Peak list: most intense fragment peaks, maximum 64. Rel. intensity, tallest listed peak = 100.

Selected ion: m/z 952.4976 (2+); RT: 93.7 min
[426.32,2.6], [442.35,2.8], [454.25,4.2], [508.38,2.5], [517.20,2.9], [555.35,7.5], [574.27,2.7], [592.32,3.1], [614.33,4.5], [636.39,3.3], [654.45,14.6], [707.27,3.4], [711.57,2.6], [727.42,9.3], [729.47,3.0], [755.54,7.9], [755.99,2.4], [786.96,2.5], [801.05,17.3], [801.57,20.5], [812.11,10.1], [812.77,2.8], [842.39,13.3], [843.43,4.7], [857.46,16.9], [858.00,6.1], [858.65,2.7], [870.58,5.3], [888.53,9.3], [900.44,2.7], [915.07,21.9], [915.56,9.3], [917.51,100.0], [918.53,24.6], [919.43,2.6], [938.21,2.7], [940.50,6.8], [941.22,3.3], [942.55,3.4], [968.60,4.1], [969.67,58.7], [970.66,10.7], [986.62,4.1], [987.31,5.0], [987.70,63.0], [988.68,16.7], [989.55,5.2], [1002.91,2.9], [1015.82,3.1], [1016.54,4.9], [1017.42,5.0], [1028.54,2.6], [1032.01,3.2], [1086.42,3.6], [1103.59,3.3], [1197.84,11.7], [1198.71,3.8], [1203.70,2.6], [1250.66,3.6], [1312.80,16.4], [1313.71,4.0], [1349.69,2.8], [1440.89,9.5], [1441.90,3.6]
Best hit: (tmtpro)-HIVFSVPIDQC(cam)IDG (confident)
Modified residues: a TMTpro tag on the N-terminus and carbamidomethylation on C11; Chemical formula: C79[13C]7H135N19[15N]2O25S; Calculated monoisotopic mass: 1902.9834 Da; Mass error: -1.5 ppm; Intensity explained: 75%; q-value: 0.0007; Neutral mass: 1902.981 Da; Specificity: one end was not made by the enzyme
What each peak is:
[426.32,2.6] = unassigned, [442.35,2.8] = b1, [454.25,4.2] = unassigned, [508.38,2.5] = unassigned, [517.20,2.9] = unassigned, [555.35,7.5] = b2, [574.27,2.7] = y5-H2O, [592.32,3.1] = y5, [614.33,4.5] = unassigned, [636.39,3.3] = b3-H2O, [654.45,14.6] = b3, [707.27,3.4] = y6, [711.57,2.6] = unassigned, [727.42,9.3] = unassigned, [729.47,3.0] = unassigned, [755.54,7.9] = unassigned, [755.99,2.4] = unassigned, [786.96,2.5] = unassigned, [801.05,17.3] = b11++, [801.57,20.5] = b4, [812.11,10.1] = unassigned, [812.77,2.8] = unassigned, [842.39,13.3] = unassigned, [843.43,4.7] = unassigned, [857.46,16.9] = b12++, [858.00,6.1] = unassigned, [858.65,2.7] = unassigned, [870.58,5.3] = b5-H2O, [888.53,9.3] = b5, [900.44,2.7] = y8-NH3, [915.07,21.9] = b13++, [915.56,9.3] = unassigned, [917.51,100.0] = y8, [918.53,24.6] = y8 isotope, [919.43,2.6] = unassigned, [938.21,2.7] = unassigned, [940.50,6.8] = unassigned, [941.22,3.3] = unassigned, [942.55,3.4] = unassigned, [968.60,4.1] = unassigned, [969.67,58.7] = b6-H2O, [970.66,10.7] = b6-H2O isotope, [986.62,4.1] = unassigned, [987.31,5.0] = unassigned, [987.70,63.0] = b6, [988.68,16.7] = b6 isotope, [989.55,5.2] = unassigned, [1002.91,2.9] = unassigned, [1015.82,3.1] = unassigned, [1016.54,4.9] = y9, [1017.42,5.0] = unassigned, [1028.54,2.6] = unassigned, [1032.01,3.2] = unassigned, [1086.42,3.6] = unassigned, [1103.59,3.3] = y10, [1197.84,11.7] = b8, [1198.71,3.8] = b8 isotope, [1203.70,2.6] = unassigned, [1250.66,3.6] = y11, [1312.80,16.4] = b9, [1313.71,4.0] = b9 isotope, [1349.69,2.8] = y12, [1440.89,9.5] = b10, [1441.90,3.6] = b10 isotope

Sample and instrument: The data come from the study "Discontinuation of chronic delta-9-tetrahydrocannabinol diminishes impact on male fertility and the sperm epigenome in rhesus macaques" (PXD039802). The sample material stems from Macaca mulatta. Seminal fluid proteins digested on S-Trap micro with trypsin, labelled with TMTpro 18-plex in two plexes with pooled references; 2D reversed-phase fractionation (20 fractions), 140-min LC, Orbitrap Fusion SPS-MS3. Experimental condition: run type: fraction series; material: seminal fluid; mixed conditions: pre-THC, moderate THC, heavy THC and post-discontinuation samples plus pooled reference. The protein sample was treated with trypsin for digestion. Instrument: Orbitrap Fusion. The fragment scans are low resolution (about ±0.5 m/z).